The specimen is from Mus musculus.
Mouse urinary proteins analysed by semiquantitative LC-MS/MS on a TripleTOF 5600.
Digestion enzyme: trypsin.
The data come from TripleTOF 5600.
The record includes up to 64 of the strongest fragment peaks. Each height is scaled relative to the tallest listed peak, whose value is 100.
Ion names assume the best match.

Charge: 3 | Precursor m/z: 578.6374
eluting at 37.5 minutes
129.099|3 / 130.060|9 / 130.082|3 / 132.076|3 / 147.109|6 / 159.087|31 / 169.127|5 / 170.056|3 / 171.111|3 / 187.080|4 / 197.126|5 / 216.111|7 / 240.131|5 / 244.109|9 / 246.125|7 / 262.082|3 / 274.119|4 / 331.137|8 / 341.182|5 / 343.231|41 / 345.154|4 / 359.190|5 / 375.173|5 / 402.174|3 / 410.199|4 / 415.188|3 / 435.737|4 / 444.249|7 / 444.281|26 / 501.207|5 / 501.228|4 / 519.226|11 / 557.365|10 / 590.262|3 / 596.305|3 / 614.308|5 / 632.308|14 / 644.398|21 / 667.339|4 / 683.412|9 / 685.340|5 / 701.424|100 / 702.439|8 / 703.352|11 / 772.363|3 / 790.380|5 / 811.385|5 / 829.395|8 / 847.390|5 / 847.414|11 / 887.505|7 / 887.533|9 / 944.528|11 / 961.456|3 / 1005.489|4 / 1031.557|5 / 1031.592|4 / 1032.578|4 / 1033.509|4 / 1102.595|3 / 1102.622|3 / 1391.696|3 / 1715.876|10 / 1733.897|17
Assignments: 147.11 [y1+] | 343.23 [y3+] | 444.28 [y4+] | 557.37 [y5+] | 644.40 [y6+] | 701.42 [y7+] | 887.51 [y8+] | 444.25 [y8++] | 944.53 [y9+] | 1031.56 [y10+] | 1102.60 [y11+] | 171.11 [b2+] | 359.19 [b4+] | 519.23 [b5+] | 632.31 [b6+] | 703.35 [b7+] | 790.38 [b8+] | 847.39 [b9+] | 1033.51 [b10+] | 1391.70 [b14+] | 130.08 [y1-NH3+] | 683.41 [y7-H2O+] | 435.74 [y8-NH3++] | 240.13 [b3-H2O+] | 341.18 [b4-H2O+] | 501.21 [b5-H2O+] | 614.31 [b6-H2O+] | 685.34 [b7-H2O+] | 772.36 [b8-H2O+] | 829.40 [b9-H2O+] | 1005.49 [a10+] | 1733.90 [p+] | 197.13 [int(PV)] | 216.11 [int(GW-CO)] | 244.11 [int(GW)] | 246.13 [int(C[Carbamidomethyl]L-CO)] | 262.08 [int(TC[Carbamidomethyl])] | 274.12 [int(C[Carbamidomethyl]L)] | 331.14 [int(SGW)] | 345.15 [int(C[Carbamidomethyl]LA)] | 375.17 [int(TC[Carbamidomethyl]L)] | 402.17 [int(ASGW)] | 702.44 [y7+ M+1]
Interpretation: LGSTC[Carbamidomethyl]LASGWGSITPVK
Conf.: confident
Modified residues: carbamidomethylation on C5
Theoretical neutral mass: 1732.8818 Da
Matched intensity: 77%
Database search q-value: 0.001
Source protein: Kallikrein-1 (Klk1, P15947)
Residues: 148-164
Taxon: Mus musculus
Order not fixed by the main ion series: L1-G2, S3-T4, P15-V16